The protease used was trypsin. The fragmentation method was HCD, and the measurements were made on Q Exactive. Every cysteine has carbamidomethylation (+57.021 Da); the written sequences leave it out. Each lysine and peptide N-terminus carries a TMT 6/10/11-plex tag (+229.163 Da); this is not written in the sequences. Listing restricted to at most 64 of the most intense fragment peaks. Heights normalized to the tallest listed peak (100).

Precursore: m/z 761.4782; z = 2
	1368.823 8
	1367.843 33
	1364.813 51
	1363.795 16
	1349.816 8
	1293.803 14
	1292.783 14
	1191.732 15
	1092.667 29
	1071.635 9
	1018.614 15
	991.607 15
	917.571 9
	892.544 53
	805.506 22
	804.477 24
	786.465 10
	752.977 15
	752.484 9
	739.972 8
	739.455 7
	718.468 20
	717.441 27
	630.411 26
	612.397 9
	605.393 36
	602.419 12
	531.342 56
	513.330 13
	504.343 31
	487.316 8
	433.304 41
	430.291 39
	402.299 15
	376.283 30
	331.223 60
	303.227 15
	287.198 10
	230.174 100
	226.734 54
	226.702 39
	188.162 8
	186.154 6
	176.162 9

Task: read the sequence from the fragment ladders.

The precursor ion at m/z 761.4782 carries charge 2+, so its neutral mass is 1520.942 Da.

y ions, from the C-terminus, starting at water plus a proton (19.018):
y1 376.283: +357.265 = K(+229.16)
y2 433.304: +57.021 = G
y3 504.343: +71.039 = A
y4 605.393: +101.050 = T
y5 718.468: +113.075 = L/I
y6 805.506: +87.038 = S
y7 892.544: +87.038 = S
y8 991.607: +99.063 = V
y9 1092.667: +101.060 = T
y10 1191.732: +99.065 = V
From the end of the y ladder to the whole peptide (MH+): 330.22 = T with the terminal +229.16

b fragments, read from the N-terminus, starting with one proton (1.007):
b1 331.223: +330.216 = T with the terminal +229.16
b2 430.291: +99.068 = V
b3 531.342: +101.051 = T
b4 630.411: +99.069 = V
b5 717.441: +87.030 = S
b6 804.477: +87.036 = S
b7 917.571: +113.094 = L/I
b8 1018.614: +101.043 = T
From the final b ion to the full peptide (MH+, water subtracted): 485.32 = perhaps K(+229.16) + Q (order unknown)

Calculated mass 1520.918 Da; matched peptide TVTVSSLTAGK. The ladders do not distinguish L from I.

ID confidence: very high, 99%
Peak labels: 230.174 = intact tag, 303.227 = a1, 331.223 = b1, 376.283 = y1, 402.299 = a2, 430.291 = b2, 433.304 = y2, 487.316 = y3-NH3, 504.343 = y3, 513.330 = b3-H2O, 531.342 = b3, 602.419 = a4, 605.393 = y4, 612.397 = b4-H2O, 630.411 = b4, 717.441 = b5, 718.468 = y5, 752.484 = prec-H2O^2, 752.977 = prec-NH3^2, 786.465 = b6-H2O, 804.477 = b6, 805.506 = y6, 892.544 = y7, 917.571 = b7, 991.607 = y8, 1018.614 = b8, 1071.635 = b9-H2O, 1092.667 = y9, 1191.732 = y10